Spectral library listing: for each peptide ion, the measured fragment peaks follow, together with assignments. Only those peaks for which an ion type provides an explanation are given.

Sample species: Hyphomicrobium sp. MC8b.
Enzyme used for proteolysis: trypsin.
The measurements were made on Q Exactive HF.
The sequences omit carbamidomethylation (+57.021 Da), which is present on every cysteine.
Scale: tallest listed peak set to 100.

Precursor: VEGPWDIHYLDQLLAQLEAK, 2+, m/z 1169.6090
200.103:23 = internal AQ,201.125:10 = a2+,218.150:80 = y2+,229.118:12 = b2+,243.135:13 = internal LE,329.183:51 = y3-H2O+,
341.160:11 = internal GPW,347.192:48 = y3+,357.174:12 = internal LDQ,399.166:45 = internal PWD,414.214:11 = internal IHY,456.184:70 = internal GPWD,
460.280:53 = y4+,570.324:13 = y5-H2O+,571.310:13 = y5-NH3+,588.334:42 = y5+,659.372:65 = y6+,666.290:15 = b6-H2O+,
684.298:34 = b6+,772.455:32 = y7+,783.888:15 = b13++,797.378:13 = b7+,840.425:15 = b14++,885.532:13 = y8+,
906.445:16 = a8+,934.451:55 = b8+,996.558:13 = y9-NH3+,1013.599:24 = y9+,1055.542:14 = y18++,1097.511:58 = b9+,
1128.611:41 = y10+,1210.584:31 = b10+,1241.713:46 = y11+,1325.609:41 = b11+,1404.761:80 = y12+,1453.677:54 = b12+,
1541.836:100 = y13+,1566.748:42 = b13+,1567.757:44 = b13+ M+1,1679.840:32 = b14+,1750.869:28 = b15+,1751.869:38 = b15+ M+1
Probability correct: 0.99

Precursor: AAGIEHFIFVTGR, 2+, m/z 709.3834
101.071:4 = internal AG-CO,102.055:3 = imm(E),110.071:52 = imm(H),115.087:12 = a2+,120.082:7 = imm(F),129.066:3 = internal AG,
143.082:16 = b2+,143.118:48 = internal GI-CO,158.092:11 = y1-NH3+,159.076:3 = internal TG,171.113:19 = internal GI,175.118:20 = y1+,
200.103:42 = b3+,215.114:3 = y2-NH3+,232.140:11 = y2+,233.164:3 = internal FI-CO,242.149:15 = internal AGI,249.098:16 = internal EH-H2O,
257.139:11 = internal HF-CO,261.160:4 = internal FI,267.109:21 = internal EH,285.134:22 = internal HF,285.191:27 = a4+,313.185:5 = b4+,
316.160:11 = y3-NH3+,333.188:19 = y3+,396.168:7 = internal EHF-H2O,398.216:4 = internal HFI,408.229:4 = internal FIF,414.176:13 = internal EHF,
415.231:3 = y4-NH3+,432.257:11 = y4+,488.772:17 = y8++,527.261:4 = internal IEHF,579.326:51 = y5+,692.407:74 = y6+,
698.363:12 = a7+,726.356:12 = b7+,839.475:100 = y7+,976.534:60 = y8+,986.514:3 = b9+,1087.573:5 = y9-H2O+,
1088.557:4 = y9-NH3+,1105.577:50 = y9+,1275.677:9 = y11+
Probability correct: 0.99

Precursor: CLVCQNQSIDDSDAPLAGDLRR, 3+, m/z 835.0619
175.119:15 = y1+,222.656:3 = y3++,243.108:3 = internal QN,246.127:100 = a2+,274.122:39 = b2+,284.124:3 = internal DAP,
289.096:8 = internal CQ,373.190:22 = b3+,403.140:3 = internal CQN,427.278:3 = y3-NH3+,444.303:16 = y3+,449.267:6 = y8++,
484.785:28 = y9++,585.815:12 = y11++,599.329:3 = y5-NH3+,643.330:10 = y12++,800.904:3 = y15++,856.413:2 = y16-NH3++,
880.497:7 = y8-NH3+,950.548:10 = y9-H2O+,951.540:9 = y9-NH3+,968.565:18 = y9+,977.467:9 = y18-NH3++,985.976:3 = y18++,
986.483:5 = y18++ M+1,1057.479:3 = y19-NH3++,1065.994:16 = y19++,1115.533:10 = y20++,1170.612:10 = y11+,1383.639:7 = y13-NH3+
Probability correct: 0.99